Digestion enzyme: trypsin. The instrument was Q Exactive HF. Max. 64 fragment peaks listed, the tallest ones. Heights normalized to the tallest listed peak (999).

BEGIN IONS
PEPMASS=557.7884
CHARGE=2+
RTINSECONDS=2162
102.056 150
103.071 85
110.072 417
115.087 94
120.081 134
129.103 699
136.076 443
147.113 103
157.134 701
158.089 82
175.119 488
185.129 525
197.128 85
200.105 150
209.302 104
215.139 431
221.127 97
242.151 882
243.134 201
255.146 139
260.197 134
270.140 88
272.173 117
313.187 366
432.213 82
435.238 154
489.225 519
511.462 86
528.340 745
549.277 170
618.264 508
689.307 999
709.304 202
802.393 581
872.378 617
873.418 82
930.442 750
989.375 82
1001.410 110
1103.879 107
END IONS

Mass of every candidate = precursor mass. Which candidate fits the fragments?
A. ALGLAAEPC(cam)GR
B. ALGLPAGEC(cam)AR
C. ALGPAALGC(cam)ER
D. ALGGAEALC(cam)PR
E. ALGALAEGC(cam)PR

Option E: ALGALAEGC(cam)PR. How many b and y ions match? 8 for A, 5 for B, 5 for C, 6 for D and 11 for E.

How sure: near certain, 99%
Peak labels: imm(E) 102.056, a2 157.134, y1-NH3 158.089, y1 175.119, b2 185.129, b3 242.151, y2-NH3 255.146, y2 272.173, b4 313.187, y4 489.225, prec-NH3^2+ 549.277, y5 618.264, y6 689.307, y7 802.393, y8 873.418, y9 930.442